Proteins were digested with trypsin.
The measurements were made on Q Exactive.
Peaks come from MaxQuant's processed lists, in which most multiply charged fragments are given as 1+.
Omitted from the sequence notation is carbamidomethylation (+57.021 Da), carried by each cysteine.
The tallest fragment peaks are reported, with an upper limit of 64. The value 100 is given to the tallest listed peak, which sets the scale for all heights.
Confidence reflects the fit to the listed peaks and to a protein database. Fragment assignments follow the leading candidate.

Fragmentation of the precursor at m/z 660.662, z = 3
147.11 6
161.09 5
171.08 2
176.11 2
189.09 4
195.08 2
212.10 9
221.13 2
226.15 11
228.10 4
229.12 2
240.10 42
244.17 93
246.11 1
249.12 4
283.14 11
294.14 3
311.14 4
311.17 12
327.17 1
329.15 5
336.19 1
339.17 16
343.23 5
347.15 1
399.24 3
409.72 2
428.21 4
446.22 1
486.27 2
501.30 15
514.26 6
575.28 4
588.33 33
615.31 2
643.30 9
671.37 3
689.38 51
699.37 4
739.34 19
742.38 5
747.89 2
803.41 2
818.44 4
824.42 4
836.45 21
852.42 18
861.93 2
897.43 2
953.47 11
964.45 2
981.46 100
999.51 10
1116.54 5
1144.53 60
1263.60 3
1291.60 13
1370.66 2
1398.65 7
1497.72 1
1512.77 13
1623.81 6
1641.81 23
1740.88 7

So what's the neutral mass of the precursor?
The calculation (m/z − 1.00728) × 3 returns 1978.964 Da.

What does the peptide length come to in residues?
The peptide has 17 residues.

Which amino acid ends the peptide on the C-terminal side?
Lysine (K)

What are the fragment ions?
147.11,y1+
161.09,TS-CO internal
171.08,TS-H2O internal
189.09,TS internal
212.10,a2+
221.13,FT-CO internal
226.15,y2-H2O+
228.10,TSG-H2O internal
229.12,VE internal
240.10,b2+
244.17,y2+
246.11,TSG internal
249.12,FT internal
283.14,YF-CO internal
311.14,YF internal
311.17,a3+
336.19,y7-H2O++
339.17,b3+
343.23,y3+
347.15,TSGT internal
399.24,RLE internal
409.72,y8-H2O++
501.30,y5+
514.26,EDRL internal
588.33,y6+
671.37,y7-H2O+
689.38,y7+
699.37,y12++
739.34,b6+
747.89,y13-H2O++
818.44,y8-H2O+
824.42,a7+
836.45,y8+
852.42,b7+
861.93,y15-H2O++
953.47,a8+
981.46,b8+
999.51,y9+
1116.54,a9+
1144.53,b9+
1263.60,a10+
1291.60,b10+
1512.77,y13+
1623.81,y14-H2O+
1641.81,y14+
1740.88,y15+

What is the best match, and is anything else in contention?
[-17.0265]-QQVEDRLEYFTSGTVPK
Confidence: 0.99

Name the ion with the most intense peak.
The peak at m/z 981.46 belongs to b8+, i.e. the first 8 residues (QQVEDRLE), charge 1+.

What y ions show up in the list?
y1, y2, y3, y5, y6, y7, y8, y9, y12, y13, y14 and y15.

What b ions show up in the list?
b2, b3, b6, b7, b8, b9 and b10.